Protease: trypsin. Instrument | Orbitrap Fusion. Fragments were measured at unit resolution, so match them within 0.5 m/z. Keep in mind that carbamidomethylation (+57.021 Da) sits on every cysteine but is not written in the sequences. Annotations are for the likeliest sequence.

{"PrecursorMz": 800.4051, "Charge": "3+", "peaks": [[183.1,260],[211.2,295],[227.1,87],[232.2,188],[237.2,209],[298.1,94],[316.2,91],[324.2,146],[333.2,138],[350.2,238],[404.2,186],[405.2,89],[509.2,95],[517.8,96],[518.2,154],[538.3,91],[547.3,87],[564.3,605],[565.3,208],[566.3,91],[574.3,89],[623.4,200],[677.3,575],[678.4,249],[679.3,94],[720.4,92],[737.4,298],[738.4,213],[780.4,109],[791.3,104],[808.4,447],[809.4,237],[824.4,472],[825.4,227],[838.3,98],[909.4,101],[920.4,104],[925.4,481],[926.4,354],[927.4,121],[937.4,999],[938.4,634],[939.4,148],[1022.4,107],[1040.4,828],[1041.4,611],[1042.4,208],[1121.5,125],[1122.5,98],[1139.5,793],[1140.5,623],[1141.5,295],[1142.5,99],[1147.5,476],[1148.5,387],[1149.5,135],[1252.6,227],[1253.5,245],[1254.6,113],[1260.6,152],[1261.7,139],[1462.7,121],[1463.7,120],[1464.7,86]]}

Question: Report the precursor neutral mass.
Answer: Applying (m/z − 1.00728) × 3 yields 2398.193 Da.

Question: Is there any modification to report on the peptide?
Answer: No reportable modification.

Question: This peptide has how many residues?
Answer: Residue count: 22.

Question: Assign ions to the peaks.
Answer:
- y2, 232.2
- y3, 333.2
- y4, 404.2
- y5, 564.3
- y6, 677.3
- y7, 824.4
- y8, 925.4
- y9, 1040.4
- y10, 1139.5
- y11, 1252.6
- y13, 1462.7
- b2, 237.2
- b3, 350.2
- b6, 623.4
- b7, 737.4
- b8, 808.4
- b9, 937.4
- b10++, 518.2
- b11, 1147.5
- b11++, 574.3
- b12, 1260.6
- y3-NH3, 316.2
- y5-NH3, 547.3
- y9-H2O, 1022.4
- y10-H2O, 1121.5
- b7-NH3, 720.4
- b8-NH3, 791.3
- b9-NH3, 920.4
- a8, 780.4
- a9 or b17-H2O++, 909.4
- y5 M+1, 565.3
- y6 M+1, 678.4
- b8 M+1, 809.4
- y7 M+1, 825.4
- y8 M+1, 926.4
- b9 M+1, 938.4
- y9 M+1, 1041.4
- y10 M+1, 1140.5
- b11 M+1, 1148.5
- b12 M+1, 1261.7
- y13 M+1, 1463.7

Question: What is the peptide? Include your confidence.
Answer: VHLSGENAEPLIVDTFLCATGR
P(correct): 99%